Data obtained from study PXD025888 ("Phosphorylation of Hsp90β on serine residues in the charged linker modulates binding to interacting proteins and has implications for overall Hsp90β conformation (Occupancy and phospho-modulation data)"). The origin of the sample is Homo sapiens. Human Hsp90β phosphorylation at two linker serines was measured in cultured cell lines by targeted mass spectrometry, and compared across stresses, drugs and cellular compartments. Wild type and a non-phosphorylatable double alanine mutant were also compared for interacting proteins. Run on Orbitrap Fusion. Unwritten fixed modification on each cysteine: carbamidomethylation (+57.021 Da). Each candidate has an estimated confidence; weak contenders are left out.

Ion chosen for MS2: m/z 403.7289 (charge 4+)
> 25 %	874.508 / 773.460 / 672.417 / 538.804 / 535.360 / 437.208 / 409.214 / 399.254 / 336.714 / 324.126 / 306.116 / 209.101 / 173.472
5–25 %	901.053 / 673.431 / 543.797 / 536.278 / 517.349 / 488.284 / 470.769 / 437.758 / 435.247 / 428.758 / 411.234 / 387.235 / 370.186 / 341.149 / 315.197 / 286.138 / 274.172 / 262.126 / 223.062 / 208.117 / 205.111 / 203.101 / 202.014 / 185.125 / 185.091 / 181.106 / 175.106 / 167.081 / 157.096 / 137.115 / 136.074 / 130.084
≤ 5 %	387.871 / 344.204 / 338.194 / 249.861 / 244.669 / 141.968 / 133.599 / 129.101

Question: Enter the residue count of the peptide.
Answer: A total of 14 residues.

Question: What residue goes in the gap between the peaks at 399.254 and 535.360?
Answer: A gap of 136.106 fits lysine (K) with a heavy SILAC label, residue mass 136.109.

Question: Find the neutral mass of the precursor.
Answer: Take the m/z, subtract 1.00728, multiply what remains by 4, and you get 1610.886 Da.

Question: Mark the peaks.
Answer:
185.125,y1 +R(+10)
399.254,y3 +TL
535.360,y4 +K(+8)
672.417,y5 +H
336.714,y5^2
773.460,y6 +T
387.235,y6^2
874.508,y7 +T
437.758,y7^2
488.284,y8^2 +T
538.804,y9^2 +T
209.101,b2 +HA
324.126,b3 +D
437.208,b4 +I
536.278,b5 +V
517.349,y4-18
428.758,y7-18^2
306.116,b3-18
181.106,a2
409.214,a4
175.106,internal TT-28
185.091,internal TT-18
203.101,internal TT
274.172,internal HK(+8)
673.431,y5+i

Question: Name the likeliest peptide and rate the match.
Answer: HADIVTTTTHK(+8)TLR(+10) [high]

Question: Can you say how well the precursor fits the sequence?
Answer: Against the calculated m/z of 403.7288, the error is +0.4 ppm.

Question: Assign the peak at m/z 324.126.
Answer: What appears at m/z 324.126 is b3, namely the first 3 residues (HAD), charge 1+.